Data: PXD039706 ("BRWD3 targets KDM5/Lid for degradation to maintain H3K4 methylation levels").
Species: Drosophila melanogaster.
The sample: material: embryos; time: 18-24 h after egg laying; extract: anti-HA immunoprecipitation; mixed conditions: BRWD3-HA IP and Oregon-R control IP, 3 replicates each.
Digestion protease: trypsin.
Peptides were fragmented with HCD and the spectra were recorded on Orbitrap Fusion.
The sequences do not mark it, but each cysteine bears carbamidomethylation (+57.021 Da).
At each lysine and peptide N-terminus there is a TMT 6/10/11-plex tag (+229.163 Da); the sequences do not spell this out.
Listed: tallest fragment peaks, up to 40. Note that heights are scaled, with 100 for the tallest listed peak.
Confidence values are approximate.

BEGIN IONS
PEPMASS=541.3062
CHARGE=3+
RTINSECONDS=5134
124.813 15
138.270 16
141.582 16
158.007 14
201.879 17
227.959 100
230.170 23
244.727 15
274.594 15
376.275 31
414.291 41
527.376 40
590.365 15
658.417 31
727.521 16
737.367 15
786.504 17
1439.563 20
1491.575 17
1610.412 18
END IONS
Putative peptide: LALMLNDMDK (very high, 99%)
Modified residues: only the fixed ones
Formula: C65[13C]8H126N14[15N]2O20S2
Theoretical neutral mass: 1620.8985 Da
Precursor error: -1.1 ppm
Intensity explained: 37%
Bonds covered: 5 of 9
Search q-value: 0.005
Protein: 26S proteasome non-ATPase regulatory subunit 2 (Rpn1, Q9VW54)
Protein's organism: Drosophila melanogaster
Neutral mass: 1620.897 Da
Peak labels: b2 = 414.291 | b3 = 527.376 | y1 = 376.275 | b4 = 658.417 | cleaved tag = 230.170 | y4 = 737.367